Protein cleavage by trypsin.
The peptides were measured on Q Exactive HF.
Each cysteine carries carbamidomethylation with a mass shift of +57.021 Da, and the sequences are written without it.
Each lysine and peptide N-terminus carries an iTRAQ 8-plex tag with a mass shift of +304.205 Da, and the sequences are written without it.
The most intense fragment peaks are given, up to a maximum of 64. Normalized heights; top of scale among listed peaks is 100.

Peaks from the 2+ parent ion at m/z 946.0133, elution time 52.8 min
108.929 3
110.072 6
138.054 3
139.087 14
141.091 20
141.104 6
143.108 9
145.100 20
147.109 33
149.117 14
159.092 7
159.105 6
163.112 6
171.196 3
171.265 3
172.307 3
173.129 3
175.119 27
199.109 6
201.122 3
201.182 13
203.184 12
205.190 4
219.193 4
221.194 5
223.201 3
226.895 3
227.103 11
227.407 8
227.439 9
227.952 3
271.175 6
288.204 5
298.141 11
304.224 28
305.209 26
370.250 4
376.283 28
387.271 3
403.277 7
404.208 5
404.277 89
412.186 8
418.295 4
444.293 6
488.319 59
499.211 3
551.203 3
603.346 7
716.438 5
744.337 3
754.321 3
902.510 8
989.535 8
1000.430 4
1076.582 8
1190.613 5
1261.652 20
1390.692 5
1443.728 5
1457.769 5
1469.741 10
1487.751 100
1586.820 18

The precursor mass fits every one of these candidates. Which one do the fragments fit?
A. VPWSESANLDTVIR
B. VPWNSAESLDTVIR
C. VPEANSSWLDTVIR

Answer C: VPEANSSWLDTVIR. Matched b and y ions per candidate: 9 for A, 9 for B and 14 for C.

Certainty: almost certain
Assigned peaks:
mz,ion
159.09,immonium W
173.13,int TV-CO
175.12,y1
199.11,int PE-CO
201.12,int TV
227.10,int PE
271.18,y2-NH3
288.20,y2
298.14,int PEA
370.25,y3-NH3
376.28,a1
387.27,y3
404.28,b1
412.19,int PEAN
488.32,y4
603.35,y5
716.44,y6
902.51,y7
989.54,b7
1076.58,y9
1190.61,y10
1261.65,y11
1390.69,y12
1469.74,y13-H2O
1487.75,y13
1586.82,b12-NH3